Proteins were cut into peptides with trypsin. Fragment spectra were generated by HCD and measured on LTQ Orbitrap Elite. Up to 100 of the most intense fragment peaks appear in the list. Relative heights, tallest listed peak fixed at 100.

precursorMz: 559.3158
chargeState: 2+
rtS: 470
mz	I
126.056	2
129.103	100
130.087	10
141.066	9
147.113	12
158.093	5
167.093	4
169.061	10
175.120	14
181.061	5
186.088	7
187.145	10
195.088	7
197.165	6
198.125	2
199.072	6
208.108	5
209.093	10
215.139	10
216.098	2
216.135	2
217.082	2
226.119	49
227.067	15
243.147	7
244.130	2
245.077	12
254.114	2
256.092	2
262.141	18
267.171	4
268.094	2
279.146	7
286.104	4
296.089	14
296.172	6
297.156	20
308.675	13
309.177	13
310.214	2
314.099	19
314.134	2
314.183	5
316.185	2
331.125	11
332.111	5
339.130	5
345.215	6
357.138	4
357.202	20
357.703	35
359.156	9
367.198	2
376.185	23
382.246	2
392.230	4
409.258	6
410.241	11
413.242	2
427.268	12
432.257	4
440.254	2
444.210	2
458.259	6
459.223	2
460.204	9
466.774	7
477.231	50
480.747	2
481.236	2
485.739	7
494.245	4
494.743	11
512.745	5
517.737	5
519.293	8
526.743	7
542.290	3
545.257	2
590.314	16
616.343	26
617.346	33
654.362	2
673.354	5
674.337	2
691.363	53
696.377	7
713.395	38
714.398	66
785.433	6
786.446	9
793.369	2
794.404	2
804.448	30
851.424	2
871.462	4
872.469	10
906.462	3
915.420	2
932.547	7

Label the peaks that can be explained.
y1 +K	147.113
y2 +D	262.141
y3 +N	376.185
y4 +T	477.231
y5 +I	590.314
y6 +T	691.363
y7 +I	804.448
y8 +K	932.547
y8(2+)	466.774
b2 +AN	186.088
b3 +K	314.183
b4 +I	427.268
y1-H2O	129.103
y1-NH3	130.087
y2-H2O	244.130
y3-NH3	359.156
y4-H2O	459.223
y4-NH3	460.204
y6-H2O	673.354
y6-NH3	674.337
y7-H2O	786.446
y8-NH3(2+)	458.259
b2-NH3	169.061
b3-H2O	296.172
b3-NH3	297.156
b4-H2O	409.258
b4-NH3	410.241
a2	158.093
TIT internal	316.185
TND internal	331.125
ITND internal	444.210

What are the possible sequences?
- ANKITITNDK: firm
Probable second peptide in the scan: EDSAPPSSVAR (2+, m/z 558.27): y1 175.120, b2 245.077, b3 332.111, y4 432.257, y5 519.293, y6 616.343, y7 713.395, y9 871.462